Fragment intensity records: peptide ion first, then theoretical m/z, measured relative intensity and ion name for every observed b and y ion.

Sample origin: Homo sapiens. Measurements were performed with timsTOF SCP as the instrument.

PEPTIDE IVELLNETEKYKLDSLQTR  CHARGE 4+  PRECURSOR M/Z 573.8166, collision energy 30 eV
MZ 276.167 INT 0.62 y2
MZ 342.202 INT 1.00 b3
MZ 404.225 INT 0.45 y3
MZ 455.286 INT 0.41 b4
MZ 517.309 INT 0.45 y4
MZ 562.309 INT 0.46 y9^2
MZ 568.370 INT 0.16 b5
MZ 585.324 INT 0.52 b10^2
MZ 604.341 INT 0.67 y5
MZ 626.356 INT 0.27 y10^2
MZ 682.413 INT 0.07 b6
MZ 690.878 INT 0.43 y11^2
MZ 719.368 INT 0.45 y6
MZ 741.402 INT 0.44 y12^2
MZ 787.445 INT 0.16 b13^2
MZ 832.452 INT 0.51 y7
MZ 844.959 INT 0.39 b14^2
MZ 862.944 INT 0.39 y14^2
MZ 919.486 INT 0.40 y15^2
MZ 960.547 INT 0.37 y8
MZ 976.028 INT 0.42 y16^2
MZ 1123.611 INT 0.38 y9

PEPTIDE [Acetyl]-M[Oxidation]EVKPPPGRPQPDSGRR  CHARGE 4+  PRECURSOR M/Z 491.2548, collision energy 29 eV
MZ 238.140 INT 0.57 y4^2
MZ 319.096 INT 0.81 b2
MZ 408.210 INT 0.54 y7^2
MZ 418.164 INT 0.08 b3
MZ 456.736 INT 0.36 y8^2
MZ 475.274 INT 1.00 y4
MZ 525.774 INT 0.38 b9^2
MZ 534.786 INT 0.53 y9^2
MZ 563.297 INT 0.47 y10^2
MZ 611.824 INT 0.65 y11^2
MZ 643.312 INT 0.49 b5
MZ 660.350 INT 0.99 y12^2
MZ 687.353 INT 0.20 y6
MZ 708.876 INT 0.42 y13^2
MZ 815.412 INT 0.47 y7

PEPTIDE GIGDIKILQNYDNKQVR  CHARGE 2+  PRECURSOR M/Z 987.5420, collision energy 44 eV
MZ 274.187 INT 0.70 y2
MZ 456.245 INT 0.53 b5
MZ 584.340 INT 0.09 b6
MZ 644.384 INT 0.37 y5
MZ 697.424 INT 0.68 b7
MZ 810.508 INT 1.00 b8
MZ 938.567 INT 0.41 b9
MZ 1164.576 INT 0.51 y9

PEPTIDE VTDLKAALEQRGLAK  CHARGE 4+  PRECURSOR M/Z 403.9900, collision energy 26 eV
MZ 336.711 INT 1.00 y6^2
MZ 457.775 INT 0.73 y8^2
MZ 544.357 INT 0.08 y5
MZ 628.366 INT 0.32 b6
MZ 672.415 INT 0.18 y6
MZ 698.401 INT 0.49 b13^2
MZ 801.458 INT 0.38 y7
MZ 914.542 INT 0.28 y8
MZ 985.579 INT 0.37 y9

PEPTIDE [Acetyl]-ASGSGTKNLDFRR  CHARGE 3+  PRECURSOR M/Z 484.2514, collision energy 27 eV
MZ 239.648 INT 0.54 y3^2
MZ 258.108 INT 0.43 b3
MZ 331.220 INT 0.20 y2
MZ 410.725 INT 0.43 y6^2
MZ 474.772 INT 0.51 y7^2
MZ 478.288 INT 0.39 y3
MZ 525.296 INT 0.34 y8^2
MZ 553.807 INT 0.89 y9^2
MZ 593.315 INT 0.28 y4
MZ 597.323 INT 0.50 y10^2
MZ 625.834 INT 0.39 y11^2
MZ 631.305 INT 0.21 b7
MZ 638.818 INT 0.13 b12^2
MZ 669.350 INT 1.00 y12^2
MZ 706.399 INT 0.11 y5
MZ 820.442 INT 0.30 y6
MZ 973.458 INT 0.23 b10

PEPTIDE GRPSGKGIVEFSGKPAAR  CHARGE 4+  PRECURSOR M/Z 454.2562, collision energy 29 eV
MZ 246.156 INT 0.06 y2
MZ 317.193 INT 0.12 y3
MZ 343.701 INT 0.18 y7^2
MZ 377.222 INT 0.20 b8^2
MZ 398.215 INT 0.11 b4
MZ 414.246 INT 1.00 y4
MZ 417.235 INT 0.33 y8^2
MZ 455.236 INT 0.18 b5
MZ 481.756 INT 0.28 y9^2
MZ 491.277 INT 0.22 b10^2
MZ 583.331 INT 0.05 b6
MZ 599.362 INT 0.11 y6
MZ 616.343 INT 0.21 y12^2
MZ 640.353 INT 0.13 b7
MZ 686.394 INT 0.13 y7
MZ 753.437 INT 0.04 b8
MZ 833.463 INT 0.19 y8
MZ 962.505 INT 0.07 y9
MZ 981.548 INT 0.17 b10

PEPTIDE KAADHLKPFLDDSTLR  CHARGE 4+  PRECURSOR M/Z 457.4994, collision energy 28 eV
MZ 271.176 INT 0.42 b3
MZ 288.203 INT 0.38 y2
MZ 386.203 INT 0.46 b4
MZ 389.251 INT 0.44 y3
MZ 476.283 INT 0.40 y4
MZ 504.785 INT 0.30 b9^2
MZ 523.262 INT 0.17 b5
MZ 591.310 INT 1.00 y5
MZ 596.322 INT 0.07 y10^2
MZ 636.346 INT 0.40 b6
MZ 706.337 INT 0.25 y6
MZ 764.441 INT 0.28 b7
MZ 819.421 INT 0.38 y7
MZ 1063.542 INT 0.42 y9

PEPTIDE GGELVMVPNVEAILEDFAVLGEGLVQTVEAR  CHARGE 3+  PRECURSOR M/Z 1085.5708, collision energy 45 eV
MZ 244.093 INT 0.71 b3
MZ 246.156 INT 0.53 y2
MZ 357.177 INT 0.96 b4
MZ 456.245 INT 0.56 b5
MZ 474.267 INT 0.09 y4
MZ 575.315 INT 0.65 y5
MZ 587.286 INT 0.40 b6
MZ 636.351 INT 0.67 y12^2
MZ 685.886 INT 0.59 y13^2
MZ 686.354 INT 0.77 b7
MZ 703.373 INT 0.25 y6
MZ 802.442 INT 1.00 y7
MZ 852.452 INT 0.49 y16^2
MZ 897.450 INT 0.71 b9
MZ 915.526 INT 0.12 y8
MZ 972.547 INT 0.23 y9
MZ 1101.590 INT 0.19 y10
MZ 1158.611 INT 0.09 y11
MZ 1271.695 INT 0.47 y12
MZ 1703.896 INT 0.11 y16

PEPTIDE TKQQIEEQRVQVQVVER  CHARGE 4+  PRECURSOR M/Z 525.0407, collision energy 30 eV
MZ 230.150 INT 0.66 b2
MZ 300.179 INT 0.36 b5^2
MZ 304.162 INT 0.51 y2
MZ 358.208 INT 0.65 b3
MZ 403.230 INT 1.00 y3
MZ 478.780 INT 0.11 y8^2
MZ 486.267 INT 0.33 b4
MZ 502.298 INT 0.71 y4
MZ 556.830 INT 0.23 y9^2
MZ 599.351 INT 0.32 b5
MZ 620.836 INT 0.38 b10^2
MZ 620.860 INT 0.15 y10^2
MZ 630.357 INT 0.54 y5
MZ 684.865 INT 0.12 b11^2
MZ 685.381 INT 0.41 y11^2
MZ 728.394 INT 0.38 b6
MZ 729.425 INT 0.28 y6
MZ 734.399 INT 0.57 b12^2
MZ 749.902 INT 0.83 y12^2
MZ 798.429 INT 0.40 b13^2
MZ 857.436 INT 0.07 b7
MZ 857.484 INT 0.29 y7
MZ 870.474 INT 0.33 y14^2
MZ 985.495 INT 0.23 b8

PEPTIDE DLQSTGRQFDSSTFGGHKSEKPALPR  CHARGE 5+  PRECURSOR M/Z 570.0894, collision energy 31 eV
MZ 229.118 INT 0.39 b2
MZ 357.177 INT 0.77 b3
MZ 385.256 INT 0.07 y3
MZ 456.293 INT 1.00 y4
MZ 513.309 INT 0.62 y9^2
MZ 545.257 INT 0.35 b5
MZ 553.346 INT 0.69 y5
MZ 581.838 INT 0.46 y10^2
MZ 602.278 INT 0.54 b6
MZ 610.349 INT 0.18 y11^2
MZ 638.860 INT 0.65 y12^2
MZ 681.441 INT 0.29 y6
MZ 712.394 INT 0.51 y13^2
MZ 762.918 INT 0.40 y14^2
MZ 806.434 INT 0.46 y15^2
MZ 810.483 INT 0.16 y7
MZ 886.438 INT 0.36 b8
MZ 897.515 INT 0.27 y8
MZ 907.463 INT 0.39 y17^2
MZ 1025.610 INT 0.27 y9

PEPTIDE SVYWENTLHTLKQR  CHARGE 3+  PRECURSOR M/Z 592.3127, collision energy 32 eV
MZ 303.178 INT 0.21 y2
MZ 350.171 INT 0.28 b3
MZ 391.735 INT 0.24 y6^2
MZ 431.272 INT 0.06 y3
MZ 448.277 INT 0.26 y7^2
MZ 498.801 INT 0.41 y8^2
MZ 544.357 INT 0.24 y4
MZ 555.823 INT 0.27 y9^2
MZ 620.344 INT 0.44 y10^2
MZ 645.404 INT 0.31 y5
MZ 713.383 INT 1.00 y11^2
MZ 782.463 INT 0.51 y6
MZ 794.915 INT 0.26 y12^2
MZ 895.547 INT 0.13 y7
MZ 996.595 INT 0.08 y8
MZ 1110.638 INT 0.03 y9

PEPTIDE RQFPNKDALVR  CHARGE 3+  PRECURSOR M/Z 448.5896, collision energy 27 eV
MZ 274.187 INT 0.13 y2
MZ 285.167 INT 0.17 b2
MZ 351.219 INT 0.16 y6^2
MZ 387.271 INT 0.21 y3
MZ 432.235 INT 0.46 b3
MZ 443.730 INT 0.25 b7^2
MZ 456.767 INT 0.18 y8^2
MZ 458.309 INT 0.39 y4
MZ 479.249 INT 0.35 b8^2
MZ 529.288 INT 0.26 b4
MZ 530.301 INT 0.18 y9^2
MZ 573.336 INT 1.00 y5
MZ 585.325 INT 0.17 b10^2
MZ 643.331 INT 0.15 b5
MZ 701.430 INT 0.20 y6
MZ 771.426 INT 0.17 b6
MZ 815.473 INT 0.13 y7
MZ 912.526 INT 0.06 y8

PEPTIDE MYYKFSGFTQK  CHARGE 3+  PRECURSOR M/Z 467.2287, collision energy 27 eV
MZ 295.111 INT 0.39 b2
MZ 471.756 INT 1.00 y8^2
MZ 523.287 INT 0.83 y4
MZ 553.287 INT 0.54 y9^2
MZ 563.257 INT 0.44 b9^2
MZ 580.309 INT 0.19 y5
MZ 634.819 INT 0.78 y10^2
MZ 667.341 INT 0.41 y6
MZ 814.409 INT 0.47 y7
MZ 942.504 INT 0.38 y8